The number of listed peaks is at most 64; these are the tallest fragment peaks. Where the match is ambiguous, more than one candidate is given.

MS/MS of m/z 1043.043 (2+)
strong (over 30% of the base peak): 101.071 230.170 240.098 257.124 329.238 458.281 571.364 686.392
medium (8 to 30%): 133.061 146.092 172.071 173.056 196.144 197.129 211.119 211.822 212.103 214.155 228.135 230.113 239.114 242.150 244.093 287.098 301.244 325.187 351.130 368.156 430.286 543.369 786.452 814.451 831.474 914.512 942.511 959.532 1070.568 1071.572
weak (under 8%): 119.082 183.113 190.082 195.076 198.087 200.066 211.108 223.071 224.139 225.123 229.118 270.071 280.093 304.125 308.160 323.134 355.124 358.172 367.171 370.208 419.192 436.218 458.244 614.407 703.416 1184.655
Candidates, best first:
1. [TMT6plex]-VEIDQQQLTQQQLNGN, 0.99
Modified residues: a TMT 6/10/11-plex tag on the N-terminus
Chemical formula: C84[13C]4H146N25[15N]O32
Monoisotopic mass: 2084.0701 Da
Bond coverage: 10 of 15
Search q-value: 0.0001
Precursor neutral mass: 2084.071 Da
Stretches of unproven order: L8-L13
Peak assignments: b4 at 686.392, b2 at 458.281, tag ion at 230.170, imm. Q at 101.071, b1 at 329.238, b3 at 571.364, b5 at 814.451, b6 at 942.511, a1 at 301.244, b7 at 1070.568, a2 at 430.286, y1 at 133.061, y2-H2O at 172.071, a5 at 786.452, y2-NH3 at 173.056, a6 at 914.512, a3 at 543.369, y3-NH3 at 287.098, y2 at 190.082, internal TQQ at 358.172, y3 at 304.125, internal QQL at 370.208

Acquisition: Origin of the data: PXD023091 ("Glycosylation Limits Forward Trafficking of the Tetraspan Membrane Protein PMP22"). The sample was taken from Homo sapiens. The sample: strain: HEK293; material: cell lysate; treatment: anti-myc co-immunoprecipitation (PMP22 bait); extract: anti-myc immunoprecipitate; method: TMT 6-plex, MudPIT LC-MS/MS. The peptides result from digestion with trypsin. Precursors were fragmented using HCD.